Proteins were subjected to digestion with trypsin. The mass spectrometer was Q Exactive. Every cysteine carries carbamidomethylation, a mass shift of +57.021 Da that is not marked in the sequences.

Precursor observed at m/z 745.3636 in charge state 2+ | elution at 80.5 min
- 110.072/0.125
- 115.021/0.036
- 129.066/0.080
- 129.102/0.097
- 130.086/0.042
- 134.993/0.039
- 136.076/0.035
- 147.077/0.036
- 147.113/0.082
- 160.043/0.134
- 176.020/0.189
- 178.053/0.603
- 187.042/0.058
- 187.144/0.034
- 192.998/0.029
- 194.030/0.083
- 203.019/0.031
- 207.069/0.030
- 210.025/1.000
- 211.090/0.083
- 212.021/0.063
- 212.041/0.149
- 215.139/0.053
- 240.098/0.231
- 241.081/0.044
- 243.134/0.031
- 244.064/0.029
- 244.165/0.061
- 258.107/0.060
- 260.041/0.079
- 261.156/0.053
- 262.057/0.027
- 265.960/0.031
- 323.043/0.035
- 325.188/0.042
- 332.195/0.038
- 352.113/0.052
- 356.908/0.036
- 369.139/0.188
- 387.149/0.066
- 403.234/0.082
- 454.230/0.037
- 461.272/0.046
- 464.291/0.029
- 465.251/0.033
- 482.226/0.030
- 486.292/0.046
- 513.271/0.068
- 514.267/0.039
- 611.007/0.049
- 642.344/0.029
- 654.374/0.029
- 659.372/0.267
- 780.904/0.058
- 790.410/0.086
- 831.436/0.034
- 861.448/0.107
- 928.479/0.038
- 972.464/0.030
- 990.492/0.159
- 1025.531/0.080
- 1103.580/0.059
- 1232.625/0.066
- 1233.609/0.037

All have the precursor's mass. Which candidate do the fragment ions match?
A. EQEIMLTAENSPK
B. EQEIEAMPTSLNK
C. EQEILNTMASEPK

Choice B, EQEIEAMPTSLNK.

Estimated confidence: confident
Assigned peaks: 147.11 is y1; 261.16 is y2; 461.27 is y4; 659.37 is y6; 790.41 is y7; 861.45 is y8; 990.49 is y9; 1103.58 is y10; 1232.63 is y11; 258.11 is b2; 387.15 is b3; 129.10 is y1-H2O; 130.09 is y1-NH3; 642.34 is y6-NH3; 240.10 is b2-H2O; 241.08 is b2-NH3; 369.14 is b3-H2O; 482.23 is b4-H2O